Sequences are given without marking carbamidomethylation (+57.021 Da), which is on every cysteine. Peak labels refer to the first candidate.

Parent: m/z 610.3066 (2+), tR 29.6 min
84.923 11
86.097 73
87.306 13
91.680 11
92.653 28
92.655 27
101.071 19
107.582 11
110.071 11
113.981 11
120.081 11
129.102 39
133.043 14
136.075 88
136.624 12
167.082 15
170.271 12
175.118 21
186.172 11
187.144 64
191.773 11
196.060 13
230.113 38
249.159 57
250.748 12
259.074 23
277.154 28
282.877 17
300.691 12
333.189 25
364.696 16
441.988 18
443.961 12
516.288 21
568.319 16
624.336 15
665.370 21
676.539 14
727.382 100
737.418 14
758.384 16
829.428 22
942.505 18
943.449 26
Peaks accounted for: 175.118 is y1 | 516.288 is y4 | 727.382 is y6 | 943.449 is y8 | 277.154 is b2 | 249.159 is a2 | 86.097 is imm L/I | 101.071 is imm Q | 136.075 is imm Y
Best hit: YLTDPNNQVR, probability 90%
Modifications: none | Chemical formula: C52H82N16O18 | Calculated monoisotopic mass: 1218.5993 Da | Precursor error: -0.5 ppm | Share of listed intensity explained: 41% | Backbone bonds with an ion: 4 of 9 | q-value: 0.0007 | Organism: Sparus aurata | Residues whose order the peaks leave open: Y1-L2, T3-D4, P5-N6, N7-V9

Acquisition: Derived from Sparus aurata. Conditions of this sample: material: skin mucus; treatment: hypoxia. The protein sample was treated with trypsin for digestion. Measurements were performed with Q Exactive as the instrument.